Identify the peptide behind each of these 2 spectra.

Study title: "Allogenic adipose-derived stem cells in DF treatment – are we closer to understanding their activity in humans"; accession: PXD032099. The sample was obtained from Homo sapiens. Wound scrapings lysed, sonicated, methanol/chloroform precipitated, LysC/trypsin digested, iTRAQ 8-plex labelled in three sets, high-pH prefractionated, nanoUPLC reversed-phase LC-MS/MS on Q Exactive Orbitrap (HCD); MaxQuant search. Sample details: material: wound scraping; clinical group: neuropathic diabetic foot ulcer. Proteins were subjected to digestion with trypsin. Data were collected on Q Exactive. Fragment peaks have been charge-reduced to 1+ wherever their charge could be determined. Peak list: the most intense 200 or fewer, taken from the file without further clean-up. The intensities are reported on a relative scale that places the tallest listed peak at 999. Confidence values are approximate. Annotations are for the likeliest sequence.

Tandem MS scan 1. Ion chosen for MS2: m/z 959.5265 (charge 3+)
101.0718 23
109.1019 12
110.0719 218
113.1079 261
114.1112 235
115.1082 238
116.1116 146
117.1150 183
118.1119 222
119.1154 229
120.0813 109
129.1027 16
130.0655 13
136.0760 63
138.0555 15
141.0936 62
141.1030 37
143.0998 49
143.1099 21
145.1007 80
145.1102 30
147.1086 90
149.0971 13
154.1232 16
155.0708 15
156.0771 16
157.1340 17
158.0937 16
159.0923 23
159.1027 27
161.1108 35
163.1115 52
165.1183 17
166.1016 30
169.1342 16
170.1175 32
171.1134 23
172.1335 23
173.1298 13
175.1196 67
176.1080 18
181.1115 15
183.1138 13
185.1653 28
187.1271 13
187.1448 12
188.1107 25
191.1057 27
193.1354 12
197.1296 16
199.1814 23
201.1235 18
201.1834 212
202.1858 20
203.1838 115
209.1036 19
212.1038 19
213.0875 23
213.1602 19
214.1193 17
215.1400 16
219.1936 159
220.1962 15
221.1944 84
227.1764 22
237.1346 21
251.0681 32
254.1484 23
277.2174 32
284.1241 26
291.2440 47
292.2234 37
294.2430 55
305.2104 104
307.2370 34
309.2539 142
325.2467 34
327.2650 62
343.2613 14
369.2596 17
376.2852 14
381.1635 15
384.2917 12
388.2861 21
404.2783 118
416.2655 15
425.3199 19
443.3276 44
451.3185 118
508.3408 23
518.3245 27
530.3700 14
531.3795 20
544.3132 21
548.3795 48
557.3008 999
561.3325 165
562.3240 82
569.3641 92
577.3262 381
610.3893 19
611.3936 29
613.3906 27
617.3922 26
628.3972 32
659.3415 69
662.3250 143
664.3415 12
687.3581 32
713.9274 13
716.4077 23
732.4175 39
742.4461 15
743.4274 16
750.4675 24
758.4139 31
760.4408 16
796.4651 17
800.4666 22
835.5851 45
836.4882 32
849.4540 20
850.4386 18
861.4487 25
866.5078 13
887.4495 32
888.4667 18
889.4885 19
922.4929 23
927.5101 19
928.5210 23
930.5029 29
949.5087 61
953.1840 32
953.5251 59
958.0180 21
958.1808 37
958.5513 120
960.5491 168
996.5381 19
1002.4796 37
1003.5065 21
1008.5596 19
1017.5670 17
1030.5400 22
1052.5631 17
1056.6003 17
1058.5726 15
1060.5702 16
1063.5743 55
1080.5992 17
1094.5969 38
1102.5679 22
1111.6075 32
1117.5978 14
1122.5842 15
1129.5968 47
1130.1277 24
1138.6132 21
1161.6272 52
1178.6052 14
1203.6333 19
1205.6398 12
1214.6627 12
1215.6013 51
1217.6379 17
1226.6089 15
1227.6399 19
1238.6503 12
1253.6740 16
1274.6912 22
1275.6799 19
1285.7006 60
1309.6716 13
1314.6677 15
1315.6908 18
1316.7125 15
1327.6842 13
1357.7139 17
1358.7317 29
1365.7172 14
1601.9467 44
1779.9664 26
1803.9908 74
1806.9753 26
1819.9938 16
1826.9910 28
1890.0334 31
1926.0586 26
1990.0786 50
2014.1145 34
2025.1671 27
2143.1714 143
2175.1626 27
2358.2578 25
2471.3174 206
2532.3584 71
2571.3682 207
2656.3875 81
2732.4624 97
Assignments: 113.1079 [tag reporter], 115.1082 [tag reporter], 114.1112 [tag reporter], 119.1154 [tag reporter], 118.1119 [tag reporter], 2471.3174 [b20], 117.1150 [tag reporter], 116.1116 [tag reporter], 2143.1714 [y19], 404.2783 [b1], 305.2104 [cleaved tag], 175.1196 [y1], 136.0760 [immonium Y], 949.5087 [y7], 953.5251 [precursor-NH3+++ M+1], 1063.5743 [y19-NH3++], 1161.6272 [y9], 1129.5968 [y20++], 732.4175 [b4], 1094.5969 [b18++], 2014.1145 [y18], 687.3581 [y5], 836.4882 [y14++], 953.1840 [precursor-NH3+++], 1826.9910 [b15], 2025.1671 [b17], 518.3245 [b2], 1926.0586 [b16], 617.3922 [b3], 861.4487 [b5], 159.0923 [immonium W], 101.0718 [immonium Q], 1030.5400 [y8-H2O], 1227.6399 [b20-NH3++], 1203.6333 [b9], 850.4386 [y6], 1017.5670 [b7], 158.0937 [y1-NH3], 376.2852 [a1]
Peptide: [+304.2054]-VNVDEVGGEALGRLLVVYPWTQR isolated at M+2
Probability: 99%
Backbone bonds with an ion: 14 of 22
Organism: Homo sapiens
Measured neutral mass: 2875.558 Da (M+2 peak)

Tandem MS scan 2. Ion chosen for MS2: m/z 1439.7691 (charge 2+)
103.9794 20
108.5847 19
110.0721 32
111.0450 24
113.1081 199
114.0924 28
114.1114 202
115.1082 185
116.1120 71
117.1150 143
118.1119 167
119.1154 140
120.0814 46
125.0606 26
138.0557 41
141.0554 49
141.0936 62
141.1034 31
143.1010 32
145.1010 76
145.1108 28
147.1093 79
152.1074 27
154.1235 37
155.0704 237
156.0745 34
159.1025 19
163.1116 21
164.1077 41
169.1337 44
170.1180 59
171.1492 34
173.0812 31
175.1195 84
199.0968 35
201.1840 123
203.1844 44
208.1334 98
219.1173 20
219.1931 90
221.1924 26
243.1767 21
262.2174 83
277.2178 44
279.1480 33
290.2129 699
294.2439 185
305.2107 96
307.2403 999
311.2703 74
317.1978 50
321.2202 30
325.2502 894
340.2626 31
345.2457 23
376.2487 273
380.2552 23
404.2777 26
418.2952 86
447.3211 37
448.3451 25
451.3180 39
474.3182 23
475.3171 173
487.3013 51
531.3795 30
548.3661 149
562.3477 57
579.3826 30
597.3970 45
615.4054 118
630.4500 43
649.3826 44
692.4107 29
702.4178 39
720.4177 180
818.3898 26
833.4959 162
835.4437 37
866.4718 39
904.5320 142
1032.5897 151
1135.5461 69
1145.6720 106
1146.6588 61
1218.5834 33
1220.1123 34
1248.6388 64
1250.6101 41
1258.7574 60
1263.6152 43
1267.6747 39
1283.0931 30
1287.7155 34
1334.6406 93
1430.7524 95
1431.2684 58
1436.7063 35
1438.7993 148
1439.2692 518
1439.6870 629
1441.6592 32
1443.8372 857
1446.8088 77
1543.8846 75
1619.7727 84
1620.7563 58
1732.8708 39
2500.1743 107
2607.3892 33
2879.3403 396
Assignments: 1439.2692 [precursor++], 376.2487 [b1], 114.1114 [tag reporter], 113.1081 [tag reporter], 115.1082 [tag reporter], 720.4177 [b5], 475.3171 [b2], 118.1119 [tag reporter], 833.4959 [b6], 1032.5897 [b8], 117.1150 [tag reporter], 904.5320 [b7], 119.1154 [tag reporter], 1145.6720 [b9], 305.2107 [cleaved tag], 1430.7524 [precursor-NH3++], 1334.6406 [y13], 1619.7727 [y16], 175.1195 [y1], 1543.8846 [b13], 116.1120 [tag reporter], 1135.5461 [y11], 1146.6588 [b9 M+1], 1258.7574 [b10], 1431.2684 [precursor-NH3++ M+1], 1620.7563 [y16 M+1], 562.3477 [b3], 487.3013 [y5], 317.1978 [y3], 649.3826 [b4], 1263.6152 [y12], 702.4178 [b5-H2O], 1732.8708 [y17], 835.4437 [y8], 447.3211 [a2], 818.3898 [y8-NH3]
Peptide: [+304.2054]-AVSSAIAQLLGEVAQGNENYAGIAAR isolated at M+1
Probability: 99%
Backbone bonds with an ion: 17 of 25
Organism: Homo sapiens
Measured neutral mass: 2877.524 Da (M+1 peak)